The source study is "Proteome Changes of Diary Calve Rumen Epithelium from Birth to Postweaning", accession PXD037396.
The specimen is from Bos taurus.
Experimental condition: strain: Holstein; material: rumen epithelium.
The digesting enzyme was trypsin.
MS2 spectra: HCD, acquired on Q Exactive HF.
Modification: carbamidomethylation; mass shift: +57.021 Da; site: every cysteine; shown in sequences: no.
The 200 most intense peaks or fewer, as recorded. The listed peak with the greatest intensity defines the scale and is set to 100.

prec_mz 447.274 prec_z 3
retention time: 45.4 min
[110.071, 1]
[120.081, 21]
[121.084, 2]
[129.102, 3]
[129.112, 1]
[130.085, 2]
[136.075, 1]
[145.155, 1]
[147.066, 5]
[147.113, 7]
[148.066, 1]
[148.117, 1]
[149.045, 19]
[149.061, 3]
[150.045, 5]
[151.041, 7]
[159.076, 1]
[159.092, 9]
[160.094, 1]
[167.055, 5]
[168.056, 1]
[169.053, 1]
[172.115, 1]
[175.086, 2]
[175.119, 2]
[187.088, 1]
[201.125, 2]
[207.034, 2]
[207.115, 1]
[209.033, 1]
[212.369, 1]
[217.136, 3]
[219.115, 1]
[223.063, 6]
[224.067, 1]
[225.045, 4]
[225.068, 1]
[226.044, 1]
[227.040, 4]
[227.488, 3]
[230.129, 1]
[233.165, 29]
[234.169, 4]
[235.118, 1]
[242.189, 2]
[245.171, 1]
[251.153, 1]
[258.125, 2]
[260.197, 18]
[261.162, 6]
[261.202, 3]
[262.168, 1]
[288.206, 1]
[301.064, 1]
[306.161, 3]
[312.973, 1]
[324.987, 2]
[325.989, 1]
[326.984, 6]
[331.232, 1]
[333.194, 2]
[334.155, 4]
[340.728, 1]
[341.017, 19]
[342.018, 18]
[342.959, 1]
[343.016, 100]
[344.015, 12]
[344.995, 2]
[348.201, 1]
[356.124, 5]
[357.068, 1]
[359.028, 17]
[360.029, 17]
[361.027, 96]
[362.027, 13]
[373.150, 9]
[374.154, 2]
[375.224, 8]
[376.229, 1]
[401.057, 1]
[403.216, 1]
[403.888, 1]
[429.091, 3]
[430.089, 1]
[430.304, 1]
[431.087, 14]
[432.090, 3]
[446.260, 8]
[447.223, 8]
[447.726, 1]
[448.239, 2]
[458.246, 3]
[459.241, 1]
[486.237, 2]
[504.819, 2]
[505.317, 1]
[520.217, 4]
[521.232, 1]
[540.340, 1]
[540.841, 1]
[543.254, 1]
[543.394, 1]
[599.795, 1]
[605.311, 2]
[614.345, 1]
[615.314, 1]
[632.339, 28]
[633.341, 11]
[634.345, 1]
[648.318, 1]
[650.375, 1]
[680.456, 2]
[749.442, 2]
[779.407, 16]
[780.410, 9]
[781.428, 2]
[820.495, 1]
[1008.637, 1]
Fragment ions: y1 +K at 147.113, y2 +L at 260.197, y3 +A at 331.232, y4 +V at 430.304, y5 +L at 543.394, y6 +H at 680.456, y6^2 at 340.728, y10 at 1008.637, y10^2 at 504.819, y11^2 +A at 540.340, b2 +LF at 261.162, y1-H2O at 129.102, y1-NH3 at 130.085, y2-H2O at 242.189, b8-H2O at 779.407, a2 at 233.165, Imm-H at 110.071, Imm-F at 120.081, Imm-F+i at 121.084, y1+i at 148.117, a2+i at 234.169, y2+i at 261.202, b2+i at 262.168, y10^2+i at 505.317, y11^2+i at 540.841, b8-H2O+i at 780.410
Peptide candidates:
#1 LFAGASLHLVALK (confidence 99%)
Molecular formula: C64H106N16O15 | Cleavages seen: 8 of 12 | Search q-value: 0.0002 | Species: Bos taurus | Precursor neutral mass: 1338.800 Da | Order not fixed by the main ion series: L1-F2, G4-L7